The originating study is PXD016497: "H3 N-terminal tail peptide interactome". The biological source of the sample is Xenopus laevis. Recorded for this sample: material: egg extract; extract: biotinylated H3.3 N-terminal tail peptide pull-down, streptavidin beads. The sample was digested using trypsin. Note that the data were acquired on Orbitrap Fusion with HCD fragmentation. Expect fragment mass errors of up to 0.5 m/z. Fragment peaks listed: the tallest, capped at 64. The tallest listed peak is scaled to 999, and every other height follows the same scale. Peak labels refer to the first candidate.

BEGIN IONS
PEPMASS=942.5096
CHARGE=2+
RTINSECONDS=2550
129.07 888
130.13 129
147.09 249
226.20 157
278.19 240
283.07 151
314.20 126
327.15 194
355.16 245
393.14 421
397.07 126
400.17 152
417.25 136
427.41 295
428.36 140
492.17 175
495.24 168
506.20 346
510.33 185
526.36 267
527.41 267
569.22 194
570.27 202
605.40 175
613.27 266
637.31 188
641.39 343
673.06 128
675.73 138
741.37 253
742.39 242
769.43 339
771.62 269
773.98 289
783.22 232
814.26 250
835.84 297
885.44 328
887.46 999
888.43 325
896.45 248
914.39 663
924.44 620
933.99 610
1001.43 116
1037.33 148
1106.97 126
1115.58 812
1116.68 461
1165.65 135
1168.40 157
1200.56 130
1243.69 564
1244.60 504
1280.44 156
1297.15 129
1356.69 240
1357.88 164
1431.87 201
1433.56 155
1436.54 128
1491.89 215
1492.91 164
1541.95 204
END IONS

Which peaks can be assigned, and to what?
y1 +K 147.09, y2 +M 278.19, y3 +D 393.14, y4 +I 506.20, y5 +V 605.40, y8 +PGK 887.46, y10 +PM 1115.58, y12 +GA 1243.69, y13 +I 1356.69, y15(2+) +GQ 771.62, y17(2+) +VK 885.44, b4 400.17, b6 +QI 641.39, b8 +GA 769.43, b15 1491.89, y1-H2O 129.07, b5-H2O 510.33, a8 741.37, a6 or y12-H2O(2+) 613.27, y8 iso1 888.43, y10 iso1 1116.68, y12 iso1 1244.60, y13 iso1 1357.88, b15 iso1 1492.91

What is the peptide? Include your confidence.
DVKGQIGAPMPGKVIDMK (near certain, 99%)

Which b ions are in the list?
b4, b6, b8 and b15.

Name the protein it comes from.
Pyruvate carboxylase (LOC108715122, A0A1L8GCZ4), residues 1106 to 1123.